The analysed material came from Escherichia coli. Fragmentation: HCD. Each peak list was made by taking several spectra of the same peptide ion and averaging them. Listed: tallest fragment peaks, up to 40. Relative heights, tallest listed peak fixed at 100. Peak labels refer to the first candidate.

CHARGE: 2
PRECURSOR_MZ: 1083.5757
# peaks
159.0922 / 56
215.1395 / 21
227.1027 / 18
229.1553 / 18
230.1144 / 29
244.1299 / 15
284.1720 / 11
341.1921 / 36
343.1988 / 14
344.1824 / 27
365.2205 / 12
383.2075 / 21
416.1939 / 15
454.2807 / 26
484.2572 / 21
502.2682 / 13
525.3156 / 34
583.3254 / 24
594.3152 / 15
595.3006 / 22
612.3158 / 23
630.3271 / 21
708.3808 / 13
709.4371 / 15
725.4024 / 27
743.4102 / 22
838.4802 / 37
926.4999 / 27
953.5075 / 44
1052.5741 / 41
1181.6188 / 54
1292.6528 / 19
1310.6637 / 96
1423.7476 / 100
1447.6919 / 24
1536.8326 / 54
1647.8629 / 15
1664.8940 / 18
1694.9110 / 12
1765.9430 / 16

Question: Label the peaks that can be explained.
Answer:
284.1720  y2 +HK
341.1921  y3 +G
454.2807  y4 +L
525.3156  y5 +A
709.4371  y7 +AL
838.4802  y8 +E
953.5075  y9 +D
1052.5741  y10 +V
1181.6188  y11 +E
1310.6637  y12 +E
1423.7476  y13 +L
1536.8326  y14 +L
1664.8940  y15 +Q
1765.9430  y16 +T
215.1395  b2 +LT
502.2682  b4 +WT
630.3271  b5 +Q
743.4102  b6 +L
1292.6528  y12-H2O
1647.8629  y15-NH3
383.2075  b3-H2O
484.2572  b4-H2O
612.3158  b5-H2O
725.4024  b6-H2O
230.1144  int TQ
343.1988  int TQL
416.1939  int WTQ
159.0922  imm W

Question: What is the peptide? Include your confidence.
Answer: LTWTQLLEEVDEALALGHK (prob. 99%)

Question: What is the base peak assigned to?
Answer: m/z: 1423.7476 | Ion: y13 | Description: the last 13 residues (LEEVDEALALGHK), charge 1+